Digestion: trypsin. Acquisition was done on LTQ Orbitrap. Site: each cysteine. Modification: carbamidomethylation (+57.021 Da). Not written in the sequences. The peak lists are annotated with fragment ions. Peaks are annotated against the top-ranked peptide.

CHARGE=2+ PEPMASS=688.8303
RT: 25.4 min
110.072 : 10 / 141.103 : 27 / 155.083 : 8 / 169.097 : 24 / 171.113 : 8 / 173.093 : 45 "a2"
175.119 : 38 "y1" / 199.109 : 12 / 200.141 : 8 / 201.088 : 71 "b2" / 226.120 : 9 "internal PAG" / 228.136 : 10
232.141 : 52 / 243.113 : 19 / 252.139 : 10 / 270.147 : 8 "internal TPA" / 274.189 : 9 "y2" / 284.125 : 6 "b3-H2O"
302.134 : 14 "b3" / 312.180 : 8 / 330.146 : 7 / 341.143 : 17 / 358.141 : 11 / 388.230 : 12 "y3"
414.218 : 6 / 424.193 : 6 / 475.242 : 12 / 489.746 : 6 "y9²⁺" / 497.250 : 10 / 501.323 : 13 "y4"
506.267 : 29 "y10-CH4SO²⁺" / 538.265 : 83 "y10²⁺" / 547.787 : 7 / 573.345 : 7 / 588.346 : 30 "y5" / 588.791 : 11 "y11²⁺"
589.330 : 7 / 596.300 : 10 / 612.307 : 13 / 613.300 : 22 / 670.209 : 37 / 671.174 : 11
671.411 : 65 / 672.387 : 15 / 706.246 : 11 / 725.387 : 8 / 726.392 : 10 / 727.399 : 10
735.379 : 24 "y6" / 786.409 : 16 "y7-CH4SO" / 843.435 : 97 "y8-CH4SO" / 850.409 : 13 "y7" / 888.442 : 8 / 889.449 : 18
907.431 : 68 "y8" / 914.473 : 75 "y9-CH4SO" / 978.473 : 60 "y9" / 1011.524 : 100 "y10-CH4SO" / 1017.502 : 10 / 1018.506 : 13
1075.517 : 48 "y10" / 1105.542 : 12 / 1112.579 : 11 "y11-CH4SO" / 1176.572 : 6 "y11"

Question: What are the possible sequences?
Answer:
#1 AETPAGDM(ox)SLNVR (near certain)

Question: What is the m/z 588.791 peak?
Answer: The ion observed at m/z 588.791 is y11²⁺. It represents the last 11 residues (TPAGDMSLNVR), charge 2+.

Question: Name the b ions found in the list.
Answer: b2 and b3.